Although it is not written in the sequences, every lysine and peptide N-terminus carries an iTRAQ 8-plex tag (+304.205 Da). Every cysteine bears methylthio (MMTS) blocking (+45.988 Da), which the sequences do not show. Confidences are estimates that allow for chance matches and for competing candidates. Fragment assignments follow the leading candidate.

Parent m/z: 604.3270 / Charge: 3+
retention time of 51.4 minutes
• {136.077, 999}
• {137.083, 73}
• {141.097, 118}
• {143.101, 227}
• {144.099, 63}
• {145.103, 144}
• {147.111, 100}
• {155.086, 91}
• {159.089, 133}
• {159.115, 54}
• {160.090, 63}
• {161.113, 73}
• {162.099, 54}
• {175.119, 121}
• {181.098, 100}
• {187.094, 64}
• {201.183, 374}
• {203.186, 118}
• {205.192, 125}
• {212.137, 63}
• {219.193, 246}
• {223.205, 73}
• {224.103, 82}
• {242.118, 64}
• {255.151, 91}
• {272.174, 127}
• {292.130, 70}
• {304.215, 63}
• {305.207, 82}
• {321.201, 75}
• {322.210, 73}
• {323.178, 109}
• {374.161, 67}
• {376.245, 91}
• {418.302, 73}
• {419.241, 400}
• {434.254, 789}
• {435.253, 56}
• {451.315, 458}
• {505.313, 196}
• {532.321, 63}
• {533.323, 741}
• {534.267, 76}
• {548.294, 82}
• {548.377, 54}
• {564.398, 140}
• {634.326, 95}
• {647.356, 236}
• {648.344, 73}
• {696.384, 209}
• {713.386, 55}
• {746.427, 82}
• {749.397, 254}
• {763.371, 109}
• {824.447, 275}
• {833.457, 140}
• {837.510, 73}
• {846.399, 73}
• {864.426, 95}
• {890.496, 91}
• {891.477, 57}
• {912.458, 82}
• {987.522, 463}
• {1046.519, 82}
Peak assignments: 175.119 -> y1; 272.174 -> y2; 419.241 -> y3; 534.267 -> y4; 647.356 -> y5; 746.427 -> y6; 833.457 -> y7; 987.522 -> y9; 434.254 -> b1; 533.323 -> b2; 696.384 -> b3; 824.447 -> b4; 292.130 -> internal YQ; 136.077 -> Imm-Y
Proposed sequence: EVYQPGSVLDFPR
Assignment confidence: confident
Calculated monoisotopic mass: 1809.9568 Da
Backbone bonds with an ion: 11 of 12
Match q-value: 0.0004
Source protein: Guanine nucleotide-binding protein-like 1 (GNL1, P36915)
Location: 119-131
Precursor neutral mass: 1809.959 Da
Order not shown by the fragments: P5-G6

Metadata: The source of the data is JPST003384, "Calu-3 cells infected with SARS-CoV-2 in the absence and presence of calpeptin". organism=Homo sapiens. Conditions of this sample: strain: Calu-3; material: cells. Protease for the digest: trypsin. Tandem mass spectra were obtained on TripleTOF 5600.